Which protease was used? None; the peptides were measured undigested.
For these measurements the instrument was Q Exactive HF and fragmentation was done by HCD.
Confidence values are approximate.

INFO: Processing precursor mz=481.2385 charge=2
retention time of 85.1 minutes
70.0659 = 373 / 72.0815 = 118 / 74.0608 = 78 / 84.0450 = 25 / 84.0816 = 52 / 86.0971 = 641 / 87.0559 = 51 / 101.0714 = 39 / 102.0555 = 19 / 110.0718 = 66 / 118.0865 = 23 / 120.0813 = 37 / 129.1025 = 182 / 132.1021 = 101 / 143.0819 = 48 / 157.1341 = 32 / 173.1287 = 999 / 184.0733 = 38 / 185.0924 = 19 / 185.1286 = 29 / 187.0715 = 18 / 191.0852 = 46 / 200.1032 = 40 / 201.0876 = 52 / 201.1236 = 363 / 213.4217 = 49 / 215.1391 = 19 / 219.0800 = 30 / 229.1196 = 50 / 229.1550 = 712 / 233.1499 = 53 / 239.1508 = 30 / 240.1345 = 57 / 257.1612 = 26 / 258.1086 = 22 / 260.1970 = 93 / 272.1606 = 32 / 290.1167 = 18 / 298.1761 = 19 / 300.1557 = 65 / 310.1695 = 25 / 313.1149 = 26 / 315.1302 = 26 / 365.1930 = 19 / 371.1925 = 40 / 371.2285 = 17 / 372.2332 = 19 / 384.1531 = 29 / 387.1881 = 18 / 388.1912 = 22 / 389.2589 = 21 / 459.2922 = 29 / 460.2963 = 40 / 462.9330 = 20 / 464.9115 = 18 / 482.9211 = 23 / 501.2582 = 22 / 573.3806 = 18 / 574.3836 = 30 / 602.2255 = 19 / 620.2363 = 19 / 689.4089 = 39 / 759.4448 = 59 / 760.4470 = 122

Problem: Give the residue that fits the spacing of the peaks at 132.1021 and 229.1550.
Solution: The separation is 97.0529, consistent with proline (P) at residue mass 97.0528.

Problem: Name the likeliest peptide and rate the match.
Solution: SMAENSIPL
Probability: 98%

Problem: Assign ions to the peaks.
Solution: Imm-P (70.0659); Imm-E-H2O (84.0450); Imm-L/I (86.0971); Imm-N (87.0559); Imm-E (102.0555); y1 (132.1021); a2 (191.0852); b2 (219.0800); y2 (229.1550); b3 (290.1167); SIP internal (298.1761); AEN internal (315.1302); b6-H2O (602.2255); b6 (620.2363)

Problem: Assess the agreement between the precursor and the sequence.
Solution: Error +4.0 ppm vs. calculated m/z 481.2366.

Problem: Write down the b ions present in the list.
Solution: b2, b3 and b6.